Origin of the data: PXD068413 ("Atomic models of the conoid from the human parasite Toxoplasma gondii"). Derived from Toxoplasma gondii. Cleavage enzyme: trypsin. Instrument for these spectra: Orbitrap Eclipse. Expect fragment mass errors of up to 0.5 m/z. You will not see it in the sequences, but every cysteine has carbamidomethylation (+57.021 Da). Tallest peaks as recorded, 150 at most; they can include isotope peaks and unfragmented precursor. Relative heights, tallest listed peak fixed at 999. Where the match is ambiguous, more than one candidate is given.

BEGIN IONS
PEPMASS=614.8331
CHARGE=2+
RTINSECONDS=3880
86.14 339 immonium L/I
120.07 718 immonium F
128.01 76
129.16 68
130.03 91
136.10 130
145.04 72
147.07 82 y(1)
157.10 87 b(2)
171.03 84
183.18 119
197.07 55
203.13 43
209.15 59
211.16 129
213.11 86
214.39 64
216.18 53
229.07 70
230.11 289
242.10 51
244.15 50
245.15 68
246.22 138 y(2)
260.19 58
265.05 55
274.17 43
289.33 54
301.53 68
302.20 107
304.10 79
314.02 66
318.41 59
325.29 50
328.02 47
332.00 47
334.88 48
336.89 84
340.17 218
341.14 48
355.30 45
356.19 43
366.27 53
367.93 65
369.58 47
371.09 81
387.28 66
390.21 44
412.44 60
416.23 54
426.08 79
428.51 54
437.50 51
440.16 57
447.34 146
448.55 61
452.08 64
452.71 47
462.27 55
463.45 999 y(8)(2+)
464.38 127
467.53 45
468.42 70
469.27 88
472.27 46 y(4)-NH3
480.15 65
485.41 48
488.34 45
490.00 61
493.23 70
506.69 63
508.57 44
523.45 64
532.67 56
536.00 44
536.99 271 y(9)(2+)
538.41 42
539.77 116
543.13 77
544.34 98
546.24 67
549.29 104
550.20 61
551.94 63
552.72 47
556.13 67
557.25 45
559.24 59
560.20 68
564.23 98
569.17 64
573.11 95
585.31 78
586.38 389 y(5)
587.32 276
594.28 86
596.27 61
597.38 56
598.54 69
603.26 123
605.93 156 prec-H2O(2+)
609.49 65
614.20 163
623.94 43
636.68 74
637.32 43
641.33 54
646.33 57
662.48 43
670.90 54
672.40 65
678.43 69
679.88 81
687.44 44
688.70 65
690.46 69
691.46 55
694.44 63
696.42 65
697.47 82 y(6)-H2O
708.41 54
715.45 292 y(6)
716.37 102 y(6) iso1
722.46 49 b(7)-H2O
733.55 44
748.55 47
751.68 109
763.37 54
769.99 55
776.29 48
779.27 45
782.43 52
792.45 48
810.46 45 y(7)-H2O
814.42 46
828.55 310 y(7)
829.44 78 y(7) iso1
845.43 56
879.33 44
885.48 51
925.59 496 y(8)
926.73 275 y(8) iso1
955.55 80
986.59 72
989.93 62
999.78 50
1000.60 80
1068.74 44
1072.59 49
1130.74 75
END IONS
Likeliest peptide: VGFPLEPDQVK (prob. 0.99)
Modifications: none
Chemical formula: C57H89N13O17
Calculated mass: 1227.6499 Da
Backbone bonds with an ion: 7 of 10
Protein: Calmodulin (CAM1, A0A125YXA6)
Taxon: Toxoplasma gondii
Observed mass: 1227.652 Da
Residues whose order the peaks leave open: V1-G2, P7-Q9